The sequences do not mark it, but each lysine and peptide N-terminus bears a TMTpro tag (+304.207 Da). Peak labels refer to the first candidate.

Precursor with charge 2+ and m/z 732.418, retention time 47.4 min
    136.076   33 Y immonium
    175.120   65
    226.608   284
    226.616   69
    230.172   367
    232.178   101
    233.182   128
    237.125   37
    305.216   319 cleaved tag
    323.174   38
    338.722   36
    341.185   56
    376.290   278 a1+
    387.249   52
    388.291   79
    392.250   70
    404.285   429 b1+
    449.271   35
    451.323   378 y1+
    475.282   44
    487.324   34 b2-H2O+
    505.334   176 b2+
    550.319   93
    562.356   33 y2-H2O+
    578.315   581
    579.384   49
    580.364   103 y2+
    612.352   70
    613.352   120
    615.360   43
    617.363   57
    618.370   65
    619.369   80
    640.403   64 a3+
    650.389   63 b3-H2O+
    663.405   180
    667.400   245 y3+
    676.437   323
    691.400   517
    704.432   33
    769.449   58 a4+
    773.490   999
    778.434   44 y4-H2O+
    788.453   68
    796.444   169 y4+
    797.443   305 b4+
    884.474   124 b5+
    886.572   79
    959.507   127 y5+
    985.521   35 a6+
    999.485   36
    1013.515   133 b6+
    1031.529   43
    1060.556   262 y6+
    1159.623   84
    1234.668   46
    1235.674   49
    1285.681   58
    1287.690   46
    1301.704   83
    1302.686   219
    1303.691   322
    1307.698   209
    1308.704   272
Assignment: VTYESEK
Estimated confidence: very high
Source protein: Intermembrane lipid transfer protein VPS13A (Vps13a, Q5H8C4) | Species: Mus musculus | Order not shown by the fragments: none
Probably co-isolated: SGELPPQK [z=2] - b2+ 449.27, b3+ 578.32, y2+ 579.38, y3+ 676.44, b4+ 691.40, y4+ 773.49, b5+ 788.45, y5+ 886.57

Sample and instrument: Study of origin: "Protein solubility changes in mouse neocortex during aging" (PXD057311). The origin of the sample is Mus musculus. Neocortex tissue fractions run on short gels, in-gel trypsin digestion, TMT 18-plex labelling, pooling, basic pH reverse phase fractionation, nano C18 LC-MS/MS (90 min gradient) in data-dependent HCD mode on an Orbitrap. Sample details: run type: fraction series; material: neocortex; fraction: basic pH fraction 64. Proteolytic enzyme: trypsin. Measured on Orbitrap Exploris 480 (HCD).